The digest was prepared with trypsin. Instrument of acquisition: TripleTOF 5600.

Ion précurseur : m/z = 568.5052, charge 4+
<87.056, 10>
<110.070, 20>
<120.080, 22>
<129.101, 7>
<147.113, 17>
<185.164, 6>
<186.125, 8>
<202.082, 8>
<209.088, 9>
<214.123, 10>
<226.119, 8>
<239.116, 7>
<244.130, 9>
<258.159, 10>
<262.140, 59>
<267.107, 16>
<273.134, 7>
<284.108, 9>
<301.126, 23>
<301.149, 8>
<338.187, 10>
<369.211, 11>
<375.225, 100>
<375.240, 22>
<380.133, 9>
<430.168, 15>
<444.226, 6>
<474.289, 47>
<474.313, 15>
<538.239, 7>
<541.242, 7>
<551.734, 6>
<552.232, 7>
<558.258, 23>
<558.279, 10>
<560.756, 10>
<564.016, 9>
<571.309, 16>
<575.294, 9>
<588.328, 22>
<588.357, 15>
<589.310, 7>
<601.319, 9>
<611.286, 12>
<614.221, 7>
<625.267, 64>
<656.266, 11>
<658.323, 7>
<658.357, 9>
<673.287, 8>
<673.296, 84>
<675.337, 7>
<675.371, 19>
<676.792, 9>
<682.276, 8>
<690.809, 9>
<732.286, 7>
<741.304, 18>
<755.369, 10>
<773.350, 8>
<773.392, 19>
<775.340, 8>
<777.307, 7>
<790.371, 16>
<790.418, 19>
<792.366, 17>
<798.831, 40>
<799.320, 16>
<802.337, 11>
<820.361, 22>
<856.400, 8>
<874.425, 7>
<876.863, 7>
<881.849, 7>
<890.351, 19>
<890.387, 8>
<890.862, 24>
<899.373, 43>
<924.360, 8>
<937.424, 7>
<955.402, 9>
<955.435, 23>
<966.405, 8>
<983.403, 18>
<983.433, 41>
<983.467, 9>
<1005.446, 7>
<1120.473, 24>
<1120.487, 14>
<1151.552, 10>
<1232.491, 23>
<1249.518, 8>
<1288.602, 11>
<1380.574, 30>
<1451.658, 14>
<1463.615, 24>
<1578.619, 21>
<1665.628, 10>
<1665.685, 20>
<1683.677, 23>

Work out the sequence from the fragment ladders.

Neutral mass 2269.992 Da (precursor m/z 568.5052, 4+).

The y ladder begins at 19.018 (water plus a proton) and is read from the C-terminus:
y1 147.113: +128.095 = K
y2 262.140: +115.027 = D
y3 375.225: +113.085 = L/I
y4 474.289: +99.064 = V
y5 588.328: +114.039 = N
y6 675.371: +87.043 = S
y ion 1288.602: +613.231 = an open gap
y ion 1451.658: +163.056 = Y
The gap from the last y ion to the whole peptide (MH+) is 819.34, which corresponds to an open gap

The b-ion series, read from the N-terminus, with a start of 1.007 (one proton):
b2 258.159: +257.152 = possibly E + K, or R + T (order not shown)
b ion 444.226: +186.067 = possibly W, or A + D, or E + G (order not shown)
b ion 558.258: +114.032 = N
b ion 673.287: +115.029 = D
b ion 820.361: +147.074 = F
b ion 983.433: +163.072 = Y
b ion 1120.487: +137.054 = H
b ion 1249.518: +129.031 = E
b ion 1380.574: +131.056 = M
b ion 1683.677: +303.103 = an open gap

b 1380.574 plus y 675.371 differs from the neutral mass plus two protons by 216.06 = possibly D + T, or E + S (order not shown)

What the steps support is [gap 257.152][gap 186.067]NDFYHEM[gap 216.06]SNVLDK; they leave the rest open. Each L may be isoleucine.

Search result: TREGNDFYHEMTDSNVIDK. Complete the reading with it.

257.152 Da is TR, whose residues add up to 257.149.
186.067 Da is EG, whose residues add up to 186.064.
216.06 Da is TD, whose residues add up to 216.075.
Whole peptide: calculated 2269.991 Da, measured 2269.992.

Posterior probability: 0.99
Peaks accounted for:
147.113 → y1+
262.140 → y2+
375.225 → y3+
474.289 → y4+
588.328 → y5+
675.371 → y6+
338.187 → y6++
1288.602 → y11+
1451.658 → y12+
258.159 → b2+
444.226 → b4+
558.258 → b5+
673.287 → b6+
820.361 → b7+
983.433 → b8+
1120.487 → b9+
1249.518 → b10+
625.267 → b10++
1380.574 → b11+
741.304 → b12++
798.831 → b13++
1683.677 → b14+
899.373 → b15++
1005.446 → b17++
244.130 → y2-H2O+
571.309 → y5-NH3+
874.425 → y8-NH3+
541.242 → b5-NH3+
656.266 → b6-NH3+
802.337 → b7-H2O+
966.405 → b8-NH3+
551.734 → b9-H2O++
552.232 → b9-NH3++
1232.491 → b10-NH3+
682.276 → b11-NH3++
1463.615 → b12-H2O+
1578.619 → b13-H2O+
1665.685 → b14-H2O+
890.351 → b15-H2O++
890.862 → b15-NH3++
792.366 → a7+
955.435 → a8+
202.082 → int(SN)
239.116 → int(HE-CO)
267.107 → int(HE)
301.149 → int(SNV)
87.056 → Imm-N
110.070 → Imm-H
120.080 → Imm-F